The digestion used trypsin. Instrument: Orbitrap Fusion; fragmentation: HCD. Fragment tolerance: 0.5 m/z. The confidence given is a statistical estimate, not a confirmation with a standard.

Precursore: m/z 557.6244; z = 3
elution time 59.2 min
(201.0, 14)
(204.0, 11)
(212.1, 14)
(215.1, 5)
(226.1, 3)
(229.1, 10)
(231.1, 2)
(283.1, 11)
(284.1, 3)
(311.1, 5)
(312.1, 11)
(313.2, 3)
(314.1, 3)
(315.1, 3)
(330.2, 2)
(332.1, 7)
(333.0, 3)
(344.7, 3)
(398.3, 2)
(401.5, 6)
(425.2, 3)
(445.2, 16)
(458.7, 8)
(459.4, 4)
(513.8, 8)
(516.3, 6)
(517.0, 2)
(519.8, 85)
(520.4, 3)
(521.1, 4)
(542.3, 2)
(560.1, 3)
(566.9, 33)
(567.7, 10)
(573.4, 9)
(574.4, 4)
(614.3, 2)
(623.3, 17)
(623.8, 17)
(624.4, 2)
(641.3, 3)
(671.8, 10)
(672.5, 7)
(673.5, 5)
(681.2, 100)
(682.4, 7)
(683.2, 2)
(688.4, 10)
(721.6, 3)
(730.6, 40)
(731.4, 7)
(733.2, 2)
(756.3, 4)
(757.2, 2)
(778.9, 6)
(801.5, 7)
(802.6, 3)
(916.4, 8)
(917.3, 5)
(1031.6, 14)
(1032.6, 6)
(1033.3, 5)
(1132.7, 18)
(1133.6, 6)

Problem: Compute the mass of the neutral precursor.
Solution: 1669.851 Da = 3 × (m/z − 1.00728).

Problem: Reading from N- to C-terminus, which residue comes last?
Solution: Lysine [K].

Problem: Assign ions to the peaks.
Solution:
204.0  y2+ +GK
332.1  y3+ +Q
445.2  y4+ +L
573.4  y5+ +K
688.4  y6+ +D
801.5  y7+ +L
916.4  y8+ +D
458.7  y8++
1031.6  y9+ +D
516.3  y9++
1132.7  y10+ +T
566.9  y10++
623.3  y11++ +L
681.2  y12++ +D
730.6  y13++ +V
778.9  y14++ +P
519.8  y14+++
212.1  b3+ +GGP
311.1  b4+ +V
315.1  y3-NH3+
671.8  y12-H2O++
283.1  a4+
574.4  y5+ isotope
802.6  y7+ isotope
917.3  y8+ isotope
1032.6  y9+ isotope
1133.6  y10+ isotope

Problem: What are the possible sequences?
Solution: GGPVDLTDDLDKLQGK
Est. probability: 0.99
Not ruled out: none in contention

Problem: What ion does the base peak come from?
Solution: Peak m/z 681.2 -> y12++: the last 12 residues (DLTDDLDKLQGK), charge 2+.

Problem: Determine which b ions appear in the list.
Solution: b3 and b4.